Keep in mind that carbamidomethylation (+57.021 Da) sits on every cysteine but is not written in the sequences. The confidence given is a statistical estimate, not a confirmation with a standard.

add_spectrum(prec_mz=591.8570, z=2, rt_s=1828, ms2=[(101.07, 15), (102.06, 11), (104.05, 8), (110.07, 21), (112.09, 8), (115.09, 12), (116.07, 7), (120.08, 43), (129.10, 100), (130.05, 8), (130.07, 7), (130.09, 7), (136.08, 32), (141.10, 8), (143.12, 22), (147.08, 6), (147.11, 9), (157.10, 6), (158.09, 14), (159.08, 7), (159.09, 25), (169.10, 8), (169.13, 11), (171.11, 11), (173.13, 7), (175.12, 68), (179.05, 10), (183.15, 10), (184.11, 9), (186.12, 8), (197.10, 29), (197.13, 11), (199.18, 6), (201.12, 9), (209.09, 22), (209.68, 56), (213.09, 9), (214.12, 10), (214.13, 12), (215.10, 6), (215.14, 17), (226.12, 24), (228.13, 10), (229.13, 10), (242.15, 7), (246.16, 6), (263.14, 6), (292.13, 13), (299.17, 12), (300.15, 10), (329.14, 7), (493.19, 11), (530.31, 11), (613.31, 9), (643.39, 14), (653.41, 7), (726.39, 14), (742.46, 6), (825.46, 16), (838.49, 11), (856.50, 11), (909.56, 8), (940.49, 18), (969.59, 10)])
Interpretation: GRLNVLANVAR (confident, 99%)
Calculated mass: 1181.6993 Da
Precursor mass error: +0.1 ppm
Cleavages seen: 8 of 10
Order taken from the database: G1-R2, A7-N8
Fragment matches:
* 175.12 = y1
* 197.10 = b2-NH3
* 158.09 = y1-NH3
* 643.39 = y6
* 214.13 = b2
* 299.17 = LAN internal
* 530.31 = y5
* 838.49 = b8
* 856.50 = y8
* 969.59 = y9
* 229.13 = y2-NH3
* 112.09 = imm(R-NH3)
* 653.41 = b6
* 246.16 = y2
* 742.46 = y7

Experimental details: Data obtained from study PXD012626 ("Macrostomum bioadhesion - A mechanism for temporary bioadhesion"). Species sampled: Macrostomum lignano. Experimental condition: strain: DV1. Cleavage enzyme: trypsin. MS/MS on Q Exactive, fragmentation by HCD.